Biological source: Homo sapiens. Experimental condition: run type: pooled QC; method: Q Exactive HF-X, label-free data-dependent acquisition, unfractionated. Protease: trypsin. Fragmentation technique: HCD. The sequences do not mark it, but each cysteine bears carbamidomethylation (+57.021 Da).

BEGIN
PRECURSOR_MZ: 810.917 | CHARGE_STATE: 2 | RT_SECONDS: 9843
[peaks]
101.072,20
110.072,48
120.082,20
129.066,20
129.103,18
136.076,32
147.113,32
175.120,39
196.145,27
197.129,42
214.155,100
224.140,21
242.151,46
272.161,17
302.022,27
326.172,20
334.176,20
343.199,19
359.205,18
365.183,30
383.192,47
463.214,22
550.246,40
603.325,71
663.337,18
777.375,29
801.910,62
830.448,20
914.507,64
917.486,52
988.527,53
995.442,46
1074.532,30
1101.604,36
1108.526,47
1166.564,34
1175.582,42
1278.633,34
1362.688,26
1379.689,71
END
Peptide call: QITGLLW[Dioxidation]NLSSNDK (very likely)
Elemental formula: C70H113N19O25
Monoisotopic mass: 1619.8155 Da
Backbone bonds with an ion: 9 of 13
Species: Homo sapiens
Residues whose order the peaks leave open: Q1-I2, G4-L5, S11-D13
What each peak is: 101.07 a1, 129.10 y1-H2O, 147.11 y1, 214.16 a2, 224.14 b2-H2O, 242.15 b2, 272.16 int(ITG), 326.17 b3-NH3, 343.20 b3, 383.19 b4-NH3, 463.21 y4, 550.25 y5, 663.34 y6, 777.38 y7, 801.91 precursor-H2O++, 995.44 y8, 1108.53 y9, 1278.63 y11, 1379.69 y12